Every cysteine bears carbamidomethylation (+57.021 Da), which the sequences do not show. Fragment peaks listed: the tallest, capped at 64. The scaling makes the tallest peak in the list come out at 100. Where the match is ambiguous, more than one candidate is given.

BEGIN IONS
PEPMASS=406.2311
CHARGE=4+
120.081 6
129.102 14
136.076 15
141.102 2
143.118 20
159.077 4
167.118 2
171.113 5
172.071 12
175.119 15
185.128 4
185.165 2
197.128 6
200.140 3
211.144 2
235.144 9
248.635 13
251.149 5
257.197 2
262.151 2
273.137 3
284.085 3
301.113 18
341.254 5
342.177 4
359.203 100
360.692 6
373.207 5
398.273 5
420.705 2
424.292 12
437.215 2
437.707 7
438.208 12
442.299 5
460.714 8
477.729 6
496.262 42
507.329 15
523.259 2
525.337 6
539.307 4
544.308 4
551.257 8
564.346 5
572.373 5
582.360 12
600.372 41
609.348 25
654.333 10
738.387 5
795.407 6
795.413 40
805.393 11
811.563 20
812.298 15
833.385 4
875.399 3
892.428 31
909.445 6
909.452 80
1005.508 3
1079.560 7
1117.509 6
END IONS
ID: KVLTTGINGELHPSR
Posterior probability: 99%
Mods: none; Error: +0.3 ppm; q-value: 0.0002
Peak assignments: 143.118 GI-CO internal | 159.077 TG internal | 171.113 GI internal | 172.071 NG internal | 175.119 y1 | 211.144 b2-NH3 | 248.635 y4²⁺ | 251.149 LH internal | 262.151 y2 | 301.113 NGE internal | 341.254 b3 | 342.177 y3-NH3 | 359.203 y3 | 360.692 y6-H2O²⁺ | 373.207 LTTG internal | 424.292 b4-H2O | 437.215 GELH internal | 442.299 b4 | 496.262 y4 | 525.337 b5-H2O | 572.373 a6 | 582.360 b6-H2O | 600.372 b6 | 609.348 y5 | 738.387 y6 | 795.413 y7 | 892.428 y8-NH3 | 909.452 y8 | 1005.508 y9-NH3 | 1079.560 y10

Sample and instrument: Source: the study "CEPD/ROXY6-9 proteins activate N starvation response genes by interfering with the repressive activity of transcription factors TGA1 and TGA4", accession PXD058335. The sample was obtained from Arabidopsis thaliana. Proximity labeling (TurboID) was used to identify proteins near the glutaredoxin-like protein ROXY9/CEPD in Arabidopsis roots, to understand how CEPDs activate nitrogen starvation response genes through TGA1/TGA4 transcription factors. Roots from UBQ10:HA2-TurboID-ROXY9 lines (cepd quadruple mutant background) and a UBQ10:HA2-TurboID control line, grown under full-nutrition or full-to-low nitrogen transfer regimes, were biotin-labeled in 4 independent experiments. Conditions of this sample: strain: Col-0; material: root; treatment: biotin 150 µM, 1 h; extract: streptavidin pull-down of biotinylated proteins. Proteins were digested with trypsin. Note that the instrument was Q Exactive HF. These are deconvoluted peaks, so an ion of higher charge, the precursor included, can appear at its 1+ m/z.